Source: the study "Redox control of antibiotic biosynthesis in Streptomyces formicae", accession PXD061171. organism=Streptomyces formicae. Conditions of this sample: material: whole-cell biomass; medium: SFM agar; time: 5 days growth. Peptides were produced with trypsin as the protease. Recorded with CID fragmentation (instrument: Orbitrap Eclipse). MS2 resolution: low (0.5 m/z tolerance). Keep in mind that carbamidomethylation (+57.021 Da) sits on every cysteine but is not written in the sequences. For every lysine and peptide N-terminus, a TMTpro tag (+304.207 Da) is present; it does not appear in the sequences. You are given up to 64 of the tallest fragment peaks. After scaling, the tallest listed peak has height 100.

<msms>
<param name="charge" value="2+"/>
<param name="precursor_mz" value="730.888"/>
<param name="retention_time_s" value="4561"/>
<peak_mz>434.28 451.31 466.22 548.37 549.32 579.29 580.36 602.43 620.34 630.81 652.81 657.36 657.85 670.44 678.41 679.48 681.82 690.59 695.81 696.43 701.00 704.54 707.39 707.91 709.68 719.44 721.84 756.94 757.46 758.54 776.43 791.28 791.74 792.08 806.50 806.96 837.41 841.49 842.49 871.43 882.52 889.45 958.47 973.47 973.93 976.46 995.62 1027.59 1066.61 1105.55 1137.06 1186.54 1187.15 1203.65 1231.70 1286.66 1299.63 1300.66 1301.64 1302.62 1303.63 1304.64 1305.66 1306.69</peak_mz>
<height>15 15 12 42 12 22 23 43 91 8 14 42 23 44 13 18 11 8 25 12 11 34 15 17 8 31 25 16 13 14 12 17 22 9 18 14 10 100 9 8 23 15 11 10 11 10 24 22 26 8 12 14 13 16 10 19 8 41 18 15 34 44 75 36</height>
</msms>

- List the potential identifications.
  EADGVLSFYR - 98%

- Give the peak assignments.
  y7 (841.49), b3 (620.34), b3-H2O (602.43), parent-H2O 2+ (721.84), y9 (1027.59), b9 (1286.66), b1 (434.28), b6 (889.45), b5 (776.43), b7-H2O (958.47), b7 (976.46), y7 isotope (842.49), b6-H2O (871.43), b8-H2O (1105.55)

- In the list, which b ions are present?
  b1, b3, b5, b6, b7 and b9.

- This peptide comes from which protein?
  AAA+ ATPase domain-containing protein (KY5_6468c, A0A291QJ01), residues 201 to 210.

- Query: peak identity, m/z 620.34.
  The peak at m/z 620.34 is the ion b3, which here means the first 3 residues (EAD), charge 1+.

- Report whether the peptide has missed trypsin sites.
  No missed sites.